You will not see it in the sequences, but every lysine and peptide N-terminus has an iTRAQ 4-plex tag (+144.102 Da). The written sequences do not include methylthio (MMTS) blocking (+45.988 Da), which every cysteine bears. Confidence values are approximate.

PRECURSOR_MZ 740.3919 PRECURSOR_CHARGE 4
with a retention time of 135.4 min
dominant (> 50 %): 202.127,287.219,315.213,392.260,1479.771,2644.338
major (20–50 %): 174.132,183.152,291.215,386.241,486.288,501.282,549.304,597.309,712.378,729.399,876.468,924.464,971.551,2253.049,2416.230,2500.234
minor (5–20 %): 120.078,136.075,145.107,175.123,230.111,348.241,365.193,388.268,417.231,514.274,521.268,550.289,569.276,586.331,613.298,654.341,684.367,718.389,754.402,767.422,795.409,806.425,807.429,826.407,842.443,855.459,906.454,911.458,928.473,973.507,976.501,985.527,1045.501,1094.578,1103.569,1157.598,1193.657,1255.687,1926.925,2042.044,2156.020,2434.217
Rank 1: GIPLTQEIEQIRNELRESNSDTK, 0.90
Formula: C119[13C]6H212N36[15N]2O44
Share of listed intensity explained: 39%
Measured neutral mass: 2957.538 Da
Stretches of unproven order: P3-L4, T5-E14, L15-E17, S18-D21
Fragment annotation: {"145.107": "tag ion", "174.132": "a1+", "202.127": "b1+", "287.219": "a2+", "291.215": "y1+", "315.213": "b2+", "392.260": "y2+", "597.309": "y9++", "795.409": "y6+", "973.507": "y15-NH3++", "1479.771": "precursor++", "2416.230": "y19-H2O+", "2434.217": "y19+", "2644.338": "y21+"}

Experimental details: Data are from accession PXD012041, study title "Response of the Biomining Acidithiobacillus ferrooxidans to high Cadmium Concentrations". The sample originates from Acidithiobacillus ferrooxidans ATCC 53993. Sample conditions: strain: ATCC 53993; material: cells; itraq mix: control (114), adapted to 100 mM CdSO4 (115), 60 min shock in 75 mM CdSO4 (116). The digest was prepared with trypsin. MS instrument: TripleTOF 5600.